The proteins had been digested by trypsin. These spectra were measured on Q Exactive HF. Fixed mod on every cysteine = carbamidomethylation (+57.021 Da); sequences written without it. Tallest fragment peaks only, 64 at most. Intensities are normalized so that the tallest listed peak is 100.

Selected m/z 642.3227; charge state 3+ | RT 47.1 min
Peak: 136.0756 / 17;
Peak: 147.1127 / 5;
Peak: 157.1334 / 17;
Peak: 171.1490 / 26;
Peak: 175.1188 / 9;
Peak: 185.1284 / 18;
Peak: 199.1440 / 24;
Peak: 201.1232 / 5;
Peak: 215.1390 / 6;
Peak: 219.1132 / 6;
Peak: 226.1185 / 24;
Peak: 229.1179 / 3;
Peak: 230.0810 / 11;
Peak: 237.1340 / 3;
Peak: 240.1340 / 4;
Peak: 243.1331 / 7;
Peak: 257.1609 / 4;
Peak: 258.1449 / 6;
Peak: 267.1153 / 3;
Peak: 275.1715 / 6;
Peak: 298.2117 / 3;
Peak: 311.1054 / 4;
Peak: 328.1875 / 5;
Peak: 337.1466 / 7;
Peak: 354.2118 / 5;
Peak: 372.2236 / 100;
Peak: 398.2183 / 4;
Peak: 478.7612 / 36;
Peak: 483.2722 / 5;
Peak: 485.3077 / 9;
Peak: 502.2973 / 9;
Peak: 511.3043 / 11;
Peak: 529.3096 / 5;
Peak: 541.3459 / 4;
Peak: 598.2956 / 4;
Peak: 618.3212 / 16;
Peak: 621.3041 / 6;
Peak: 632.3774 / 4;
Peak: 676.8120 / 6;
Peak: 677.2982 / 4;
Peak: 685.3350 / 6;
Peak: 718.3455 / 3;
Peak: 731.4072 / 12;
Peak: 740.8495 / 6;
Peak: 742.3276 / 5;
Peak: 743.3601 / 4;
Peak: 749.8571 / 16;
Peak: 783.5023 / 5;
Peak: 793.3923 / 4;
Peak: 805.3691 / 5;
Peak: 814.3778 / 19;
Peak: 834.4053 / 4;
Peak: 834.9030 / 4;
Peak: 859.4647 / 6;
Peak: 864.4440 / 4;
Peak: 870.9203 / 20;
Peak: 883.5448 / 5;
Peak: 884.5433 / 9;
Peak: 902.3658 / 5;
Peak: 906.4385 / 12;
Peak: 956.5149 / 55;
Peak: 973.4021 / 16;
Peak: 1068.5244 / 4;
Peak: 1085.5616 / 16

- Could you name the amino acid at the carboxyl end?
  K (lysine).

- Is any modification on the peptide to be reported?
  No reportable modification.

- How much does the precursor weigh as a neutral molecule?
  Computed: 1923.946 Da. Method: (m/z − 1.00728) × 3.

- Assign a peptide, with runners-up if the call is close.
  LALEEQMDQLRDAHQK, near certain, 99%

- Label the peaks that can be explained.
  870.9203 -> y14^2; 814.3778 -> y13^2; 185.1284 -> b2; 157.1334 -> a2; 749.8571 -> y12^2; 906.4385 -> y15^2; 258.1449 -> y2-NH3; 685.3350 -> y11^2; 621.3041 -> y10^2; 740.8495 -> y12-H2O^2; 275.1715 -> y2; 147.1127 -> y1; 805.3691 -> y13-H2O^2; 483.2722 -> y4; 257.1609 -> y2-H2O; 598.2956 -> y5; 298.2117 -> b3

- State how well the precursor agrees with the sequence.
  Compared with the calculated m/z (642.3230), the error amounts to -0.5 ppm.

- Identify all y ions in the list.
  y1, y2, y4, y5, y10, y11, y12, y13, y14 and y15.

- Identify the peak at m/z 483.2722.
  Identity of m/z 483.2722: y4 - the last 4 residues (AHQK), charge 1+.

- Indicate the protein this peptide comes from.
  Kinesin-like protein (A0A7M7TDY1), residues 727 to 742; it is shared, with other genes numbering 8.